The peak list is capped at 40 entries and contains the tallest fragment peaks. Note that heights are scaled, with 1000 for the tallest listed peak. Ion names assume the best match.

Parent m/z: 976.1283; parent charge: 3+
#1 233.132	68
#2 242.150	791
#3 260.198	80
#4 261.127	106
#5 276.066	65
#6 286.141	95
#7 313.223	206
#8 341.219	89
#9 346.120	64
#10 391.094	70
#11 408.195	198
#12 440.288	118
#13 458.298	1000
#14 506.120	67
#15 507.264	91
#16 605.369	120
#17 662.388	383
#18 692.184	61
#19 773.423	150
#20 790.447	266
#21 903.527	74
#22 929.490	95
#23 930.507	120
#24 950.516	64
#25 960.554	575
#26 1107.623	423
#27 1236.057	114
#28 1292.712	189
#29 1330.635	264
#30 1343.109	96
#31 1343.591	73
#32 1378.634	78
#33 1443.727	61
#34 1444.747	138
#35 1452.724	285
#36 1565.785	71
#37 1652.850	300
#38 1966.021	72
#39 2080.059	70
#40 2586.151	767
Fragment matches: y4 at 458.30; b3 at 242.15; y23 at 2586.15; y9 at 960.55; y10 at 1107.62; y6 at 662.39; y15 at 1652.85; y13 at 1452.72; y7 at 790.45; a4 at 313.22; y12 at 1292.71; y7-NH3 at 773.42; y5 at 605.37; y4-H2O at 440.29; y22 2+ at 1236.06; y24 2+ at 1343.11; internal AVD at 286.14; b4 at 341.22; y2 at 260.20; y25 2+ at 1378.63; y8 at 903.53; y18 at 1966.02; internal DC[Carbamidomethyl]D at 391.09; internal DC[Carbamidomethyl]DD at 506.12; internal DC[Carbamidomethyl] at 276.07; internal C[Carbamidomethyl]GQ at 346.12
Best candidate: VAAVDC[Carbamidomethyl]DDDANKSLC[Carbamidomethyl]GQFGIQGFPTLK [secure, 99%]
PTMs: carbamidomethylation on C6 and carbamidomethylation on C15 | Calculated mass: 2925.3637 Da | Precursor mass error: -0.2 ppm | Matched intensity: 82% | Bond coverage: 16 of 26 | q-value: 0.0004 | Organism: Verticillium dahliae | Residues the ladder does not order: V1-A2, C6-D9, A10-K12, S13-L14, G16-Q17, P24-T25, L26-K27

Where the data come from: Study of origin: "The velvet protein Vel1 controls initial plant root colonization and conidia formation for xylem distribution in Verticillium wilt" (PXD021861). The sample was prepared from Verticillium dahliae JR2. Recorded for this sample: strain: JR2; material: mycelium; medium: potato dextrose medium; time: 72 h growth; extract: GFP-Trap affinity pull-down. Protein cleavage by trypsin. Recorded on Q Exactive HF. Processing: isotope clusters collapsed and converted to charge 1; other peaks left as measured.